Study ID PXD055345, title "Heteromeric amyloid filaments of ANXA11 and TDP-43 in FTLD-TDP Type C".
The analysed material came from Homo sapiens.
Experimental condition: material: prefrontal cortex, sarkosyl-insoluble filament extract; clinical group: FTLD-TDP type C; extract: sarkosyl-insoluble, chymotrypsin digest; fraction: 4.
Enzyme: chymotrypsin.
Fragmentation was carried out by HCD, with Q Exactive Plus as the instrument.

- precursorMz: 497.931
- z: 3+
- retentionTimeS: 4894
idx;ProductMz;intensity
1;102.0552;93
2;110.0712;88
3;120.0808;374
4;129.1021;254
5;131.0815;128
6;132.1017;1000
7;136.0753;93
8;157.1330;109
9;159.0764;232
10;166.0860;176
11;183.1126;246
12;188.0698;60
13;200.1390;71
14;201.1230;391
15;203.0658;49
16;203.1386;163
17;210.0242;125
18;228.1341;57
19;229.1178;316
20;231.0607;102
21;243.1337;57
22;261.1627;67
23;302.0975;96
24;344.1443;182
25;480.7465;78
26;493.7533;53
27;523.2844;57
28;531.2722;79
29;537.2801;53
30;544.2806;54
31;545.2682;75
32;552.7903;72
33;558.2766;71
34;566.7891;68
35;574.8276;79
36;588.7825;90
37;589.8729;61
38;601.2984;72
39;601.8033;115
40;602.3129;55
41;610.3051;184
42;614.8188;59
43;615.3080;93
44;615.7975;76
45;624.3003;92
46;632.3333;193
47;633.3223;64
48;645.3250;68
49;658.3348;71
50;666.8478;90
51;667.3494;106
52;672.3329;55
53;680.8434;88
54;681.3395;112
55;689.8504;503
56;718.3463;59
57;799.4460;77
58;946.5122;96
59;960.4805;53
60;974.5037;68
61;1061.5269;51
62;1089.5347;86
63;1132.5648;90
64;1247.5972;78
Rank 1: LDDAFRKNLESAL
How sure: very high
Modified residues: none; Matched intensity: 58%; Bonds covered: 9 of 12; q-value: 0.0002; Protein match: Cytoplasmic dynein 1 heavy chain 1 (DYNC1H1, Q14204); Position in protein: 3615-3627; Residues the ladder does not order: A4-R6, K7-N8
Fragment ions: 102.0552 = immonium E | 120.0808 = immonium F | 131.0815 = int SA-28 | 132.1017 = y1 | 159.0764 = int SA | 200.1390 = int NL-28 | 201.1230 = a2 | 203.0658 = int DD-28 | 203.1386 = y2 | 228.1341 = int NL | 229.1178 = b2 | 231.0607 = int DD | 243.1337 = int LE | 302.0975 = int DDA | 344.1443 = b3 | 480.7465 = b8^2+ | 537.2801 = b9^2+ | 574.8276 = y10^2+ | 601.8033 = b10^2+ | 632.3333 = y11^2+ | 645.3250 = b11^2+ | 672.3329 = b12-17^2+ | 680.8434 = b12^2+ | 681.3395 = y12-17^2+ | 689.8504 = y12^2+ | 718.3463 = b6 | 960.4805 = b8